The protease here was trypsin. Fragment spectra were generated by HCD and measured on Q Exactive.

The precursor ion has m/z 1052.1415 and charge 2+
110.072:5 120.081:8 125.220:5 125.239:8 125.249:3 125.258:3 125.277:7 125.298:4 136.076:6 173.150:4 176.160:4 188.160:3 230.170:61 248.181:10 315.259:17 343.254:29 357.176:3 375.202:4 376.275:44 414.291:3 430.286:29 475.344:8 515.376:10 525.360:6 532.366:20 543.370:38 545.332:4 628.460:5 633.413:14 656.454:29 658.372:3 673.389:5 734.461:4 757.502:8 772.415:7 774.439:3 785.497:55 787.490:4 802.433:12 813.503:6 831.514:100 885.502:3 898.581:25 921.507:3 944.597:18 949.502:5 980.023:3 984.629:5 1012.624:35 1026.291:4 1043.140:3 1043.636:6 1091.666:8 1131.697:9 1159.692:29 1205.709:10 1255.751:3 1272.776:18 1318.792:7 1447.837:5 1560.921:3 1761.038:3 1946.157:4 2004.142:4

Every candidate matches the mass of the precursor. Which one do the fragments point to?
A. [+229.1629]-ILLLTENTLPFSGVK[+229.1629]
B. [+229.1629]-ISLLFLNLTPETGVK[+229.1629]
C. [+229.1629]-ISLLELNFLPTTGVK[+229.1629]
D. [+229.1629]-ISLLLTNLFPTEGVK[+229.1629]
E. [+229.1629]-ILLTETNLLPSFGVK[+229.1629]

Answer: C, [+229.1629]-ISLLELNFLPTTGVK[+229.1629]. For the b and y ions, the match counts are 5 for A, 11 for B, 22 for C, 11 for D and 5 for E.

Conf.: very strong
Fragment assignments:
120.08 → imm F
230.17 → intact tag
315.26 → a1
343.25 → b1
357.18 → internal ELN
375.20 → internal LNF
376.28 → y1
430.29 → b2
475.34 → y2
515.38 → a3
525.36 → b3-H2O
532.37 → y3
543.37 → b3
628.46 → a4
633.41 → y4
656.45 → b4
734.46 → y5
757.50 → a5
785.50 → b5
813.50 → y6-H2O
831.51 → y6
898.58 → b6
944.60 → y7
984.63 → a7
1012.62 → b7
1043.14 → p-H2O^2
1043.64 → p-NH3^2
1091.67 → y8
1131.70 → a8
1159.69 → b8
1205.71 → y9
1255.75 → b9-NH3
1272.78 → b9
1318.79 → y10
1447.84 → y11
1560.92 → y12
1761.04 → y14